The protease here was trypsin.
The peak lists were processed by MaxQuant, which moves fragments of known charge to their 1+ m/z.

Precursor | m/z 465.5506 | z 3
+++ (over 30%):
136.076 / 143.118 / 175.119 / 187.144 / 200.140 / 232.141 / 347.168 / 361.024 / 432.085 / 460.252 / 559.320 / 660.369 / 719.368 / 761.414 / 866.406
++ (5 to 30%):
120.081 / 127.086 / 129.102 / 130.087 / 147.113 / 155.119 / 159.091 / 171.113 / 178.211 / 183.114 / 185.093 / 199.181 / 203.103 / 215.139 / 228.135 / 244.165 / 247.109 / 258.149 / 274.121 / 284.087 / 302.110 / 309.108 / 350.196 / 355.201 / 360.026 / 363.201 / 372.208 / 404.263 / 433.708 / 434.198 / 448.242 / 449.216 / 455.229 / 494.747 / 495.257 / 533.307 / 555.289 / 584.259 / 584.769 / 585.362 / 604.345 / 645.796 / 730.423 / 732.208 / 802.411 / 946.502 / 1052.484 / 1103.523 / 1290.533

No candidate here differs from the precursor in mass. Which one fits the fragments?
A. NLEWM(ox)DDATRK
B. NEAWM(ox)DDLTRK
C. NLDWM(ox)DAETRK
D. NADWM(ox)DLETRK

The answer is C. Ion types: b and y; matched: 4 for A, 2 for B, 10 for C and 4 for D.

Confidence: 99%
Ions assigned: 200.140 (a2); 719.368 (y6); 866.406 (y7); 404.263 (y3); 533.307 (y4); 802.411 (y7-CH4SO); 1052.484 (y8); 584.259 (y9^2); 147.113 (y1); 604.345 (y5); 129.102 (y1-H2O); 159.091 (Imm-W); 130.087 (y1-NH3); 228.135 (b2); 258.149 (y4-H2O^2); 433.708 (y7^2)